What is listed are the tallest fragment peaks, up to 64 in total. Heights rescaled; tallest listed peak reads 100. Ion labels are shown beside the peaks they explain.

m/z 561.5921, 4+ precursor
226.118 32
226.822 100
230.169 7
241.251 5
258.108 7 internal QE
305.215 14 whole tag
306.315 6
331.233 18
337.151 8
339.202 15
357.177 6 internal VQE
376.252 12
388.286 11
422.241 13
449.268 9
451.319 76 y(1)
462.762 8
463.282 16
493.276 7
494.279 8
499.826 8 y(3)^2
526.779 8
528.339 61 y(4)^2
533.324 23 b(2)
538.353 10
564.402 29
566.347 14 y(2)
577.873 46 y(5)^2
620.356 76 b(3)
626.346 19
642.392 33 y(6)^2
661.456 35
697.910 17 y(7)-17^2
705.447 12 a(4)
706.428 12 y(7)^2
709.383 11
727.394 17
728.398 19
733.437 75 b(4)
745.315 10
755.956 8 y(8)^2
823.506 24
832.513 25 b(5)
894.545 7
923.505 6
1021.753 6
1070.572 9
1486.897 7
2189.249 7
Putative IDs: {"[TMTpro]-LDSIVQEVGK[TMTpro]DK[TMTpro]": "very high"}
Mods: a TMTpro tag on the N-terminus, a TMTpro tag on K10 and a TMTpro tag on K12
Molecular formula: C81[13C]21H174N18[15N]6O30
Explained intensity: 51%
Bonds covered: 10 of 11
Source protein: Penicillin-binding protein activator LpoB (Bd0220, Q6MR79)
Species: Bdellovibrio bacteriovorus
Measured neutral mass: 2242.339 Da
Order taken from the database: L1-D2

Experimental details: Sample species: Bdellovibrio bacteriovorus HD100. Conditions of this sample: strain: HD100 and K-12 MG1655; material: cell pellet; genotype: wild type; medium: Ca/HEPES buffer. enzyme=trypsin. MS used: Orbitrap Fusion Lumos.